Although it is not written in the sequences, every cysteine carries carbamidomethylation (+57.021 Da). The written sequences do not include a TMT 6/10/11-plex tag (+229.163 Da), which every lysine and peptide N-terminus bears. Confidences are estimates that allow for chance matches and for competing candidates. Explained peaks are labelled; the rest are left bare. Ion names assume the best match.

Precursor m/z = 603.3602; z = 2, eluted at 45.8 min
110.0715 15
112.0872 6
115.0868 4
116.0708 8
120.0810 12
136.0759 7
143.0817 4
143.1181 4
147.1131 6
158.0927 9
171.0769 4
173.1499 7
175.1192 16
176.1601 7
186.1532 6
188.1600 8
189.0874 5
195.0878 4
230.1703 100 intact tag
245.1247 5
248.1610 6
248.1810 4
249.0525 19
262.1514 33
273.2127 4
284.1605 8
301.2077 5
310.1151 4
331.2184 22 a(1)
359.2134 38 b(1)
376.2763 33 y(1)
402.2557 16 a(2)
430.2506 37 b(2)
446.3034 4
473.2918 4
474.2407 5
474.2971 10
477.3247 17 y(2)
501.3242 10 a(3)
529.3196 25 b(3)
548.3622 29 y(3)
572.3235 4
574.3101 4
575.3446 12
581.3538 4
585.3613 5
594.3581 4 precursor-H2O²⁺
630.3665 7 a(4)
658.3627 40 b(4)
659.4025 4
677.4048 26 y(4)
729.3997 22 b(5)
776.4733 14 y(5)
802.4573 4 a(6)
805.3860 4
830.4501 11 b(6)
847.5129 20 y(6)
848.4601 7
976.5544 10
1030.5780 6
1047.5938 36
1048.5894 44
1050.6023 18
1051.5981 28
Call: EAVEATK
Estimated probability: 99%
PTMs: only the fixed ones | Formula: C47[13C]8H94N10[15N]2O17 | Share of listed intensity explained: 52% | Cleavages seen: 6 of 6 | From protein: AT02829p (Dmel\CG11601, Q9VPM9) | Position in protein: 16-22 | Protein's organism: Drosophila melanogaster | Neutral mass: 1204.706 Da | Residues whose order the peaks leave open: none

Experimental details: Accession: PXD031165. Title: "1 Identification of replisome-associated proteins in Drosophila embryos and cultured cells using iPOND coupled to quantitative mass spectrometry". Sample species: Drosophila melanogaster. Sample details: extract: iPOND streptavidin pull-down of EdU-labelled nascent chromatin; multiplexed conditions: EdU pulse and thymidine chase replicates. The proteins underwent trypsin digestion. Peptides were fragmented with HCD.